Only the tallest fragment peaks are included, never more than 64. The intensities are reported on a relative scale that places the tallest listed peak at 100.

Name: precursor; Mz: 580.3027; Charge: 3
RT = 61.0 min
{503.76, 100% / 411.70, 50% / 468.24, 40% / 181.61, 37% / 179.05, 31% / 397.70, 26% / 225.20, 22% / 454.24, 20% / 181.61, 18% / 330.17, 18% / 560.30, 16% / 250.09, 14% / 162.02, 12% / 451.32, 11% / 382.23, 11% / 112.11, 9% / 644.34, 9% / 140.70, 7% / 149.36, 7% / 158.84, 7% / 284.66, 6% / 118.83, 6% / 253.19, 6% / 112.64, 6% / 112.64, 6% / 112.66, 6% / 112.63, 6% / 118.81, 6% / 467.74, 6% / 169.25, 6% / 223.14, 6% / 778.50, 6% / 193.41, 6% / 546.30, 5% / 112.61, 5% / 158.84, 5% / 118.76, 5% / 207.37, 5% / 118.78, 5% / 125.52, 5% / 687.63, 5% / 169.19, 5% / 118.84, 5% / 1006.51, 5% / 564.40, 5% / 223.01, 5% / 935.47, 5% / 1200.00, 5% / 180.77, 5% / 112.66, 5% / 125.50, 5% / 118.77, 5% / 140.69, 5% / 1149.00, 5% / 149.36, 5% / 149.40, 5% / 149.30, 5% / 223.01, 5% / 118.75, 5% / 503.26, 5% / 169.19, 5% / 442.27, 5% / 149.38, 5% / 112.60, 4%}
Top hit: [+304.2071]-HC[+57.0215]GYLALVSALAC[+57.0215] - very high, 99%
Mods: a TMTpro tag on the N-terminus, carbamidomethylation on C2 and carbamidomethylation on C13
Calculated monoisotopic mass: 1737.8867 Da
Mass error: -0.2 ppm
Matched intensity: 42%
Source protein: ATP-dependent 6-phosphofructokinase, platelet type (PFKP, Q01813)
Organism: Homo sapiens
Specificity: one end was not made by the enzyme
Order taken from the database: C2-G3, V8-L11
Fragment ions:
{503.76, 100% b6^2+ / 411.70, 50% b4^2+ / 468.24, 40% b5^2+ / 181.61, 37% ? / 179.05, 31% y1 / 397.70, 26% ? / 225.20, 22% ? / 454.24, 20% ? / 181.61, 18% ? / 330.17, 18% b3^2+ / 560.30, 16% b7^2+ / 250.09, 14% y2 / 162.02, 12% ? / 451.32, 11% ? / 382.23, 11% ? / 112.11, 9% ? / 644.34, 9% b9-18^2+ / 140.70, 7% ? / 149.36, 7% ? / 158.84, 7% ? / 284.66, 6% ? / 118.83, 6% ? / 253.19, 6% ? / 112.64, 6% ? / 112.64, 6% ? / 112.66, 6% ? / 112.63, 6% ? / 118.81, 6% ? / 467.74, 6% ? / 169.25, 6% ? / 223.14, 6% ? / 778.50, 6% ? / 193.41, 6% ? / 546.30, 5% ? / 112.61, 5% ? / 158.84, 5% ? / 118.76, 5% ? / 207.37, 5% ? / 118.78, 5% ? / 125.52, 5% ? / 687.63, 5% ? / 169.19, 5% ? / 118.84, 5% ? / 1006.51, 5% b6 / 564.40, 5% ? / 223.01, 5% ? / 935.47, 5% b5 / 1200.00, 5% ? / 180.77, 5% ? / 112.66, 5% ? / 125.50, 5% ? / 118.77, 5% ? / 140.69, 5% ? / 1149.00, 5% ? / 149.36, 5% ? / 149.40, 5% ? / 149.30, 5% ? / 223.01, 5% ? / 118.75, 5% ? / 503.26, 5% ? / 169.19, 5% ? / 442.27, 5% b1 / 149.38, 5% ? / 112.60, 4% ?}

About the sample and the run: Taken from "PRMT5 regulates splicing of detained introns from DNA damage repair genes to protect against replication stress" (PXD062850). The sample was sourced from Homo sapiens. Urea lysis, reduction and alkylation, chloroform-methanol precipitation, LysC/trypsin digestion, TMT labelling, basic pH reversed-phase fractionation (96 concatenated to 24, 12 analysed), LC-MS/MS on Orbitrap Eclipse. Conditions of this sample: material: Merkel cell carcinoma cells. The protease here was trypsin. Fragmentation by HCD; spectra measured on Orbitrap Eclipse.